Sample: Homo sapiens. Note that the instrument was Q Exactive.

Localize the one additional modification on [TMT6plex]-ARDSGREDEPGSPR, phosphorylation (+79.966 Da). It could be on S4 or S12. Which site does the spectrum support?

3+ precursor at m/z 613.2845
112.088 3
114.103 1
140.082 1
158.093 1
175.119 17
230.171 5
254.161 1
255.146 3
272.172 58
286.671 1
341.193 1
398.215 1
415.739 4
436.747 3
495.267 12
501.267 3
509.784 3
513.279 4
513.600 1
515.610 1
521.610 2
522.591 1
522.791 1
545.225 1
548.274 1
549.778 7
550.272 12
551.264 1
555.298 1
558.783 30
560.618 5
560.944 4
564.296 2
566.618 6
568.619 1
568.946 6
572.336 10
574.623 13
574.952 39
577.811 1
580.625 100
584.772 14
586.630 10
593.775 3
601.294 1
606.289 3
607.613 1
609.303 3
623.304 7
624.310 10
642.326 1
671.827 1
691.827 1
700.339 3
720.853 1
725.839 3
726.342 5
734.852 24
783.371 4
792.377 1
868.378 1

S12 accounts for b6++ at 436.747, b8++ at 558.783 and b9++ at 623.304, which S4 cannot do. The modification is placed on S12, which gives [TMT6plex]-ARDSGREDEPGS[Phospho]PR.

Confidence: almost certain, 99%
Labelled peaks:
175.119,y1+
272.172,y2+
572.336,b3+
286.671,b3++
436.747,b6++
501.267,b7++
558.783,b8++
623.304,b9++
671.827,b10++
700.339,b11++
158.093,y1-NH3+
254.161,y2-H2O+
255.146,y2-NH3+
341.193,y3-H3PO4+
398.215,y4-H3PO4+
495.267,y5-H3PO4+
624.310,y6-H3PO4+
868.378,y8-H3PO4+
584.772,y11-H3PO4++
549.778,b8-H2O++
550.272,b8-NH3++
691.827,b11-NH3++
734.852,b12-H3PO4++
783.371,b13-H3PO4++
580.625,precursor-H3PO4+++
607.613,precursor-NH3+++
112.088,immonium R-NH3
230.171,intact tag